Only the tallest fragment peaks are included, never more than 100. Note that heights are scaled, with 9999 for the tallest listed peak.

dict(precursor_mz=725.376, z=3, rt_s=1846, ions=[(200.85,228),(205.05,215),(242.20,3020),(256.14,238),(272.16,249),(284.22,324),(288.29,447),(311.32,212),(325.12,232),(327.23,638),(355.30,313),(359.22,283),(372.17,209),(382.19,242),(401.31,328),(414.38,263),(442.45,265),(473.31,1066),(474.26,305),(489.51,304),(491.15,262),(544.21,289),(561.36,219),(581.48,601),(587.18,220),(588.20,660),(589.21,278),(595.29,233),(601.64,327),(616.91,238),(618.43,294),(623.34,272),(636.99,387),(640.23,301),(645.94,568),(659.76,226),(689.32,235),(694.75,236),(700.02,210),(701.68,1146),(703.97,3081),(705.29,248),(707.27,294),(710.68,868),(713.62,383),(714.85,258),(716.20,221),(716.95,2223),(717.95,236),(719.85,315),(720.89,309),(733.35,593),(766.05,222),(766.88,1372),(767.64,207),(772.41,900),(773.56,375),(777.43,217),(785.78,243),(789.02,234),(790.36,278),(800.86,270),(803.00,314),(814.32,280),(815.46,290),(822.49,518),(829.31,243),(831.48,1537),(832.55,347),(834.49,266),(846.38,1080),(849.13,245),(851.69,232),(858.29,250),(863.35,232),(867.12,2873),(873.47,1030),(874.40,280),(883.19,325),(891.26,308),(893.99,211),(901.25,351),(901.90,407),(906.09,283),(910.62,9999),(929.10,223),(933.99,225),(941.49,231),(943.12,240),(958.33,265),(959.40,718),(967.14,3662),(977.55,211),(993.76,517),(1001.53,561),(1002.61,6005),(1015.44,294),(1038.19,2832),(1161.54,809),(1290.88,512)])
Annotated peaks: [(910.62, "y16++"), (1002.61, "y18++"), (967.14, "y17++"), (242.20, "b3+"), (867.12, "y15++"), (1038.19, "y19++"), (831.48, "y14++"), (766.88, "y13++"), (473.31, "y4+"), (873.47, "y8+"), (772.41, "y7+"), (710.68, "y12++"), (1161.54, "y10+"), (645.94, "y11++"), (1001.53, "y9+"), (288.29, "y2+"), (773.56, "y7+ iso1"), (355.30, "b4+"), (474.26, "y4+ iso1"), (359.22, "y3+"), (874.40, "y8+ iso1")]
Top hit: VAALSAELEEC(+57.02)KTALDNAIR, firm
Chemical formula: C91H156N26O33S
Share of listed intensity explained: 57%
Bond coverage: 16 of 19
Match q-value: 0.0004
Species: Caenorhabditis elegans

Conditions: Sample species: Caenorhabditis elegans. For digestion, trypsin was used. The instrument in this experiment was Orbitrap Fusion Lumos; ions were fragmented by HCD. Fragment masses are of low resolution, good to about 0.5 m/z.